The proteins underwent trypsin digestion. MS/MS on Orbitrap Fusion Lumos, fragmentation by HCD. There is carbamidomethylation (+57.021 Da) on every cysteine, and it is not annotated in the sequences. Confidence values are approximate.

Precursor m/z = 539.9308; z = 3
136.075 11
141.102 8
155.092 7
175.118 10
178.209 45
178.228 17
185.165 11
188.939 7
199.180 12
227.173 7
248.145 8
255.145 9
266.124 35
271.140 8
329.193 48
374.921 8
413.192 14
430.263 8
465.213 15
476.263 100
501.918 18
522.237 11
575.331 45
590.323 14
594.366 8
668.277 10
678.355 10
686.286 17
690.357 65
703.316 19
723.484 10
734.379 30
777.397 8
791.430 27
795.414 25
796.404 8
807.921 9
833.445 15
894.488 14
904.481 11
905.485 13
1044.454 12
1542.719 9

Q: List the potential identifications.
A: HQFGTDK[+114.0429]DVFGPR (confident)

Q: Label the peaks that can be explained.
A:
m/z 175.118: y1
m/z 255.145: y2-NH3
m/z 266.124: b2
m/z 329.193: y3
m/z 413.192: b3
m/z 476.263: y4
m/z 522.237: b8++
m/z 575.331: y5
m/z 668.277: b6-H2O
m/z 686.286: b6
m/z 690.357: y6

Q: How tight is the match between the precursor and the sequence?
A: From the calculated m/z, 539.9305, an error of +0.6 ppm follows.